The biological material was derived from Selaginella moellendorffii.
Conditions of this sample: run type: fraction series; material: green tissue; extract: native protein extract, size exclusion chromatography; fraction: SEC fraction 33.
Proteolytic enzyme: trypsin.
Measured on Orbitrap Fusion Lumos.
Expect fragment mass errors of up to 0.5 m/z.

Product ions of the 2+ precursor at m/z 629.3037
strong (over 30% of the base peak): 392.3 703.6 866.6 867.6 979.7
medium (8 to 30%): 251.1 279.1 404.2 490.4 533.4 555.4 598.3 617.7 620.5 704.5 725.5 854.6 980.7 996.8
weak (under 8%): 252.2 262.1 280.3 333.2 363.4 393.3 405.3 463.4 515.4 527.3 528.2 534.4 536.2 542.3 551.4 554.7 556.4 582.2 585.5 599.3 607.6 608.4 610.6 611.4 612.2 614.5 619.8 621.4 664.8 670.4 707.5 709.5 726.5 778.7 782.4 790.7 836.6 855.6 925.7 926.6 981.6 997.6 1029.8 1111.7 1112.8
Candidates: {"DYLYAVEAADK": 0.99}
Calculated mass: 1256.5925 Da | Share of listed intensity explained: 86% | Bond coverage: 8 of 10 | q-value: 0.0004 | Residues whose order the peaks leave open: D1-Y2, A5-V6
Fragment ions: 866.6 = y8; 703.6 = y7; 979.7 = y9; 867.6 = y8 iso1; 392.3 = b3; 279.1 = b2; 980.7 = y9 iso1; 555.4 = b4; 533.4 = y5; 725.5 = b6; 620.5 = prec-H2O++; 996.8 = b9; 704.5 = y7 iso1; 251.1 = a2; 404.2 = y4; 854.6 = b7; 490.4 = y9++; 556.4 = b4 iso1; 855.6 = b7 iso1; 726.5 = b6 iso1; 925.7 = b8; 608.4 = b5-H2O; 393.3 = b3 iso1; 926.6 = b8 iso1; 534.4 = y5 iso1; 997.6 = b9 iso1; 333.2 = y3; 1111.7 = b10; 707.5 = b6-H2O; 515.4 = y5-H2O; 405.3 = y4 iso1; 1112.8 = b10 iso1; 836.6 = b7-H2O; 614.5 = y6-H2O